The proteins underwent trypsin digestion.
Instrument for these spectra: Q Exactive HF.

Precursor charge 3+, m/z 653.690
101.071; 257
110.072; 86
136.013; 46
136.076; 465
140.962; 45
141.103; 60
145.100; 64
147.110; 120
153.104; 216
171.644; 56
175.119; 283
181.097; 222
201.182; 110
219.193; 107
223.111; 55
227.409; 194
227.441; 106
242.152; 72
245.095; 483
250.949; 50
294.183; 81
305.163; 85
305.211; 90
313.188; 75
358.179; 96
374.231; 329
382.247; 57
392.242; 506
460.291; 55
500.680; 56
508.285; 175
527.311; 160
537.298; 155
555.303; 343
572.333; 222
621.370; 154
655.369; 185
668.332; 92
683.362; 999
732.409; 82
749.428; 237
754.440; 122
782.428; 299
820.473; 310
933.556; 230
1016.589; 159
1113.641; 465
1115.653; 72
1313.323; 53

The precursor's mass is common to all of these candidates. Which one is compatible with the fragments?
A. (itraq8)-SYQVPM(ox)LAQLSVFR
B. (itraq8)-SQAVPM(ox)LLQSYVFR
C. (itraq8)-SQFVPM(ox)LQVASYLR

(itraq8)-SYQVPM(ox)LAQLSVFR, listed as A.

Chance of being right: 0.99
Fragment ions: y1+ = 175.119, y4+ = 508.285, y5+ = 621.370, y6+ = 749.428, y7+ = 820.473, y8+ = 933.556, b1+ = 392.242, b2+ = 555.303, b3+ = 683.362, b4+ = 782.428, y2-NH3+ = 305.163, y6-NH3+ = 732.409, y9-CH4SO+ = 1016.589, y10-CH4SO+ = 1113.641, b2-H2O+ = 537.298, a2+ = 527.311, a3+ = 655.369, a4+ = 754.440, int. PM(ox) = 245.095, int. LAQ = 313.188, int. PM(ox)L = 358.179, immonium Q = 101.071, immonium Y = 136.076, cleaved tag = 305.211